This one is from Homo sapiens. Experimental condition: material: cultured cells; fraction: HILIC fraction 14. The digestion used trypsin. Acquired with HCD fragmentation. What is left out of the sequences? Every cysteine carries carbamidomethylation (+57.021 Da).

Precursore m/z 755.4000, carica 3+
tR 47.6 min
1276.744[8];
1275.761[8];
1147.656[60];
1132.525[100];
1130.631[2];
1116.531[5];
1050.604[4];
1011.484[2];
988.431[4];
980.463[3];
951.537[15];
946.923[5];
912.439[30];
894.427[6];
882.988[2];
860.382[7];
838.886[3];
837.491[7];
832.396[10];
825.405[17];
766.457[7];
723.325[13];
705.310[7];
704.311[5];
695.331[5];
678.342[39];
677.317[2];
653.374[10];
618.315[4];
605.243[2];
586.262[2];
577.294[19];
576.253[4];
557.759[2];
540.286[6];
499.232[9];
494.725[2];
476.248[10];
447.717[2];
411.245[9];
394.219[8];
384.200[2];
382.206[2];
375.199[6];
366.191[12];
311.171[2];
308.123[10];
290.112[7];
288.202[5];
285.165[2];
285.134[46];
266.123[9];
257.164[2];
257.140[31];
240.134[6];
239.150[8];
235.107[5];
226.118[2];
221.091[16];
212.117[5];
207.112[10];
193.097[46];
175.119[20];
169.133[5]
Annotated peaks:
y1	175.119
y3	411.245
y4	540.286
y5	653.374
y6	766.457
y7	837.491
y8	951.537
y9	1050.604
y10	1147.656
y11	1275.761
y15++	882.988
b2	285.134
b3	384.200
b4	499.232
b5	586.262
b6	723.325
b7	860.382
b8	988.431
b8++	494.725
b9	1116.531
y2-NH3	257.164
y3-NH3	394.219
y10-NH3	1130.631
b3-H2O	366.191
b6-H2O	705.310
a2	257.140
a6	695.331
int HQ	266.123
int PVN	311.171
int PVNA	382.206
Interpretation: HFVDSHHQKPVNAIIEHVR at M+1
Confidence in the match: 90%
Modifications: none
Chemical formula: C101H155N33O27
Theoretical neutral mass: 2262.1770 Da
Bonds covered: 16 of 18
Order not shown by the fragments: H1-F2, H17-V18